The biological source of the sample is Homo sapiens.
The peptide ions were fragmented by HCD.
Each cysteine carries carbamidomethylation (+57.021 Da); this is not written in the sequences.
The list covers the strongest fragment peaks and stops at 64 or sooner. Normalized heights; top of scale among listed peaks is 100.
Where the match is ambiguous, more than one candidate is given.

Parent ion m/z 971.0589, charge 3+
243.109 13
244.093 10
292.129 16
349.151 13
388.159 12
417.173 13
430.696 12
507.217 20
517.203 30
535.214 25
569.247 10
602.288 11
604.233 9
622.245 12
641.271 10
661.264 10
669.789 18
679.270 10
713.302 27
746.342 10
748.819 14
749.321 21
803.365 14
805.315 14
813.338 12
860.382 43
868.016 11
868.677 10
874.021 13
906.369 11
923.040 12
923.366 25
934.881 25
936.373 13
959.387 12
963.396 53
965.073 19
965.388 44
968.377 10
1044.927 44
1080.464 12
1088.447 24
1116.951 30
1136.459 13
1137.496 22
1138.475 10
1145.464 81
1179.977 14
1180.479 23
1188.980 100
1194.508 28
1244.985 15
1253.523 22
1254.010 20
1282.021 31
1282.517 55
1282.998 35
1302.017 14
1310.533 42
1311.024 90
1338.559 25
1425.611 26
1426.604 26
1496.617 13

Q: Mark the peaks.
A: 243.11 (y2), 244.09 (internal GGE), 292.13 (b3), 349.15 (b4), 388.16 (b5-18), 417.17 (y4), 430.70 (y10^2+), 507.22 (a6), 517.20 (b6-18), 535.21 (b6), 569.25 (y13^2+), 602.29 (y6), 604.23 (b7-18), 622.25 (b7), 641.27 (y15^2+), 661.26 (b8-18), 669.79 (y16^2+), 679.27 (b8), 713.30 (y17^2+), 746.34 (y8), 748.82 (y18^2+), 749.32 (y18^2+ isotope), 803.37 (y9), 805.32 (b10-18), 813.34 (y19^2+), 860.38 (y10), 874.02 (y31^3+), 906.37 (y21^2+), 923.04 (y32^3+), 934.88 (y22^2+), 963.40 (y23^2+), 965.07 (precursor-18^3+), 965.39 (precursor-17^3+), 968.38 (b11-18), 1044.93 (y24^2+), 1080.46 (y12), 1088.45 (y25^2+), 1116.95 (y26^2+), 1136.46 (y27-18^2+), 1137.50 (y13), 1145.46 (y27^2+), 1179.98 (y28-18^2+), 1180.48 (y28-17^2+), 1188.98 (y28^2+), 1194.51 (y14), 1244.99 (y29-17^2+), 1253.52 (y29^2+), 1282.02 (y30^2+), 1282.52 (b31-18^2+), 1283.00 (b31-17^2+), 1302.02 (y31-17^2+), 1310.53 (y31^2+), 1311.02 (y31^2+ isotope), 1338.56 (y16), 1425.61 (y17), 1426.60 (y17 isotope), 1496.62 (y18)

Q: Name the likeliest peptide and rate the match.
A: SGFGGESGGSYGGGEEASGSGGGYGGGSGKSSHS (confidence 0.99)